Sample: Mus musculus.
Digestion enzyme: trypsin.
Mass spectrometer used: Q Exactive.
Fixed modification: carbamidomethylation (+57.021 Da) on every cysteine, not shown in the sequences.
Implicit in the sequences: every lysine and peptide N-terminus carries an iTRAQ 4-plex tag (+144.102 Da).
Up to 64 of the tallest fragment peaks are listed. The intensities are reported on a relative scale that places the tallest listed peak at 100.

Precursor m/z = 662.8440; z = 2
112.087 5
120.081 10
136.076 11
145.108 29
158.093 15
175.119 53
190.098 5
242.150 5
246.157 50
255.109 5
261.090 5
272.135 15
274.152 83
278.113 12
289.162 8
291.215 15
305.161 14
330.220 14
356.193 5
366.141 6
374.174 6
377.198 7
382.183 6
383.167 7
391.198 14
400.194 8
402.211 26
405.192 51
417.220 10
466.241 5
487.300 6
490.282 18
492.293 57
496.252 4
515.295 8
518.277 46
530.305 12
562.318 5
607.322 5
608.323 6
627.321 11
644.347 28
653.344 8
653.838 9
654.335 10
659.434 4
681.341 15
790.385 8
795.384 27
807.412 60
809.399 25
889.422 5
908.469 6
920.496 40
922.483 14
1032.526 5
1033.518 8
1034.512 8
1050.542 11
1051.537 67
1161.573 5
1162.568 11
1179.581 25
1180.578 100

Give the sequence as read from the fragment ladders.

Precursor: m/z 662.8440; charge: 2+; neutral mass: 1323.673 Da.

y ladder from the C-terminus, baseline water + proton = 19.018:
y1 175.119: +156.101 = R
y2 289.162: +114.043 = N
y3 417.220: +128.058 = Q
y4 530.305: +113.085 = L/I
y5 644.347: +114.042 = N
y6 807.412: +163.065 = Y
y7 920.496: +113.084 = L/I
y8 1051.537: +131.041 = M
Last y ion to whole peptide (MH+): 273.14 = E with the terminal +144.10

The b series goes from the N-terminus, and its starting value is a proton (1.007):
b1 274.152: +273.145 = E with the terminal +144.10
b2 405.192: +131.040 = M
b3 518.277: +113.085 = L/I
b4 681.341: +163.064 = Y
b5 795.384: +114.043 = N
b6 908.469: +113.085 = L/I
Interval from the last b ion to the full peptide (MH+ less H2O): 398.20 = unidentified residues

Result: EMLYNLQNR, 1323.673 Da (calculated). The mass differences alone cannot distinguish L from I.

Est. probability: 0.99
Matched peaks: y(1)+ = 175.119, y(2)+ = 289.162, y(3)+ = 417.220, y(4)+ = 530.305, y(5)+ = 644.347, y(6)+ = 807.412, y(7)+ = 920.496, y(8)+ = 1051.537, b(1)+ = 274.152, b(2)+ = 405.192, b(3)+ = 518.277, b(4)+ = 681.341, b(5)+ = 795.384, b(6)+ = 908.469, y(1)-NH3+ = 158.093, y(2)-NH3+ = 272.135, y(3)-NH3+ = 400.194, y(5)-NH3+ = 627.321, y(6)-NH3+ = 790.385, y(8)-NH3+ = 1034.512, a(1)+ = 246.157, a(2)+ = 377.198, a(3)+ = 490.282, a(4)+ = 653.344, prec-H2O++ = 653.838, prec-NH3++ = 654.335, internal LQ = 242.150, internal YN = 278.113, internal NLQ = 356.193, internal LYN = 391.198, immonium R-NH3 = 112.087, immonium Y = 136.076, tag ion = 145.108